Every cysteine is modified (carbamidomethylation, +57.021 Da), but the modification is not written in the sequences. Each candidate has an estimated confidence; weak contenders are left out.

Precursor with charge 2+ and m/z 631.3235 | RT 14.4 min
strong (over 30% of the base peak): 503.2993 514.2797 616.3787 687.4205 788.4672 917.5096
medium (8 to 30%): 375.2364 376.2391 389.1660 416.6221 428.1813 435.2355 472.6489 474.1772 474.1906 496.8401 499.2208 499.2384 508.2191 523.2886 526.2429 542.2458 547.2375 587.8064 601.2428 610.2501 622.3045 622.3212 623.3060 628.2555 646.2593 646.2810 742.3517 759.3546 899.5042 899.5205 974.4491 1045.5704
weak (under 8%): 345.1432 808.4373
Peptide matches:
1) SEQETAIQSIR	99%
Calculated mass: 1260.6310 Da
Precursor mass error: +1.2 ppm
Explained intensity: 71%
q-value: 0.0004
Observed mass: 1260.632 Da
Assignments:
- 687.4205: y6
- 788.4672: y7
- 917.5096: y8
- 514.2797: y9-H2O^2
- 503.2993: y4
- 616.3787: y5
- 622.3212: parent-H2O^2
- 1045.5704: y9
- 587.8064: y10^2
- 523.2886: y9^2
- 628.2555: b6-H2O
- 375.2364: y3
- 474.1906: b4
- 759.3546: b7
- 646.2810: b6
- 974.4491: b9
- 899.5042: y8-H2O
- 345.1432: b3

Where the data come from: The study's record names Pichia kudriavzevii and Pichia kluyveri. The study examines the physiological strategies by which native Pichia yeasts antagonise the grey mould fungus Botrytis cinerea. Proteomes of Pichia kluyveri and Pichia kudriavzevii grown in mono-culture were profiled by label-free proteomics; only one run per species is deposited here. Recorded for this sample: material: cells from culture; treatment: mono-culture. The peptides come from proteins digested with trypsin. Data acquired on timsTOF Pro.